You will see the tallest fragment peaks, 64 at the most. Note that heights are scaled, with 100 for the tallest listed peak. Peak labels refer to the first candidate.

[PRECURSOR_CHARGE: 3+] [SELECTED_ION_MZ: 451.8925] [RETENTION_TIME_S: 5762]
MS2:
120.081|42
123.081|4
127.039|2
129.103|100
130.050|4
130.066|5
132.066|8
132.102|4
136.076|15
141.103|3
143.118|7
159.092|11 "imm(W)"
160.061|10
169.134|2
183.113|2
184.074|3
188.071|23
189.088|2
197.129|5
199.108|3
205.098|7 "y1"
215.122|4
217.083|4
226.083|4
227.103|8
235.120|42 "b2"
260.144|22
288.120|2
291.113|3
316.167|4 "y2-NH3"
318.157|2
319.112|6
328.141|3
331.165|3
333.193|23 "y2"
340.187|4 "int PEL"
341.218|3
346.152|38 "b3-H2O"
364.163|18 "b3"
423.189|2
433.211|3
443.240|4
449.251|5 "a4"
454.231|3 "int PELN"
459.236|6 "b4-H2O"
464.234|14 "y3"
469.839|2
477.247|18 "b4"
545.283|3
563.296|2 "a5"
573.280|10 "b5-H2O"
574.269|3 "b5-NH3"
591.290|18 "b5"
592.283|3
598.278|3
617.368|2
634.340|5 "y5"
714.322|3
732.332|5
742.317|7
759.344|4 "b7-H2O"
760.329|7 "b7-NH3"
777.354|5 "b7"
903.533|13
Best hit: HPELNEGLMKW (0.99)
PTMs: none
Molecular formula: C61H92N16O17S
Precursor mass error: +0.7 ppm
Explained intensity: 41%
Bonds covered: 9 of 10
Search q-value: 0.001
Protein: ETS-related transcription factor Elf-3 (ELF3, P78545)
Position in protein: 285-295
Precursor neutral mass: 1352.656 Da

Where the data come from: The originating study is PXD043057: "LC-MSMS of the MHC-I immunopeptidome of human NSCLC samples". Organism(s): Homo sapiens. Conditions of this sample: material: lung tumor tissue; clinical group: non-small cell lung carcinoma; extract: MHC class I immunoprecipitation (W6/32), eluted peptides. Take into account that no protease digestion was applied to these peptides. Measurements were performed with orbitrap as the instrument.